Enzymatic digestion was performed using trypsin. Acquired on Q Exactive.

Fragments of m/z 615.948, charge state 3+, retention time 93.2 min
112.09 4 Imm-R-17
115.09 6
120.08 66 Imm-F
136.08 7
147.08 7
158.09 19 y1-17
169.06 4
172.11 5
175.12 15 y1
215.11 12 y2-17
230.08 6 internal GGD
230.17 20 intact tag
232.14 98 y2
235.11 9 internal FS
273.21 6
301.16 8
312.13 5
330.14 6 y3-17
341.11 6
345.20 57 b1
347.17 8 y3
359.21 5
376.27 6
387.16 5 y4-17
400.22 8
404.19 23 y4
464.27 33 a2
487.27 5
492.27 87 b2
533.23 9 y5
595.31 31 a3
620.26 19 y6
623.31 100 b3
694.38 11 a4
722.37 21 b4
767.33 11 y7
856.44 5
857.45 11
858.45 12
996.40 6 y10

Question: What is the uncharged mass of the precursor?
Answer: Applying (m/z − 1.00728) × 3 yields 1844.822 Da.

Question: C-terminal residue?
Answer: It is arginine (R).

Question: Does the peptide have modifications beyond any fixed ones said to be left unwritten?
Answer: Yes, it bears a TMT 6/10/11-plex tag on the N-terminus and deamidation on N13.

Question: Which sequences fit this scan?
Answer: [TMT6plex]-DFMVQGGDFSEGN[Deamidated]GR - very strong, 99%

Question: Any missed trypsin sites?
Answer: No.

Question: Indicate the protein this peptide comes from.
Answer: Peptidyl-prolyl cis-trans isomerase G (PPIG, Q13427), residues 71 to 85.

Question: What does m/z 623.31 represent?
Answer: m/z 623.31 is assigned as b3, that is, the first 3 residues (DFM), charge 1+.

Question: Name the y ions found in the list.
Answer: y1, y2, y3, y4, y5, y6, y7 and y10.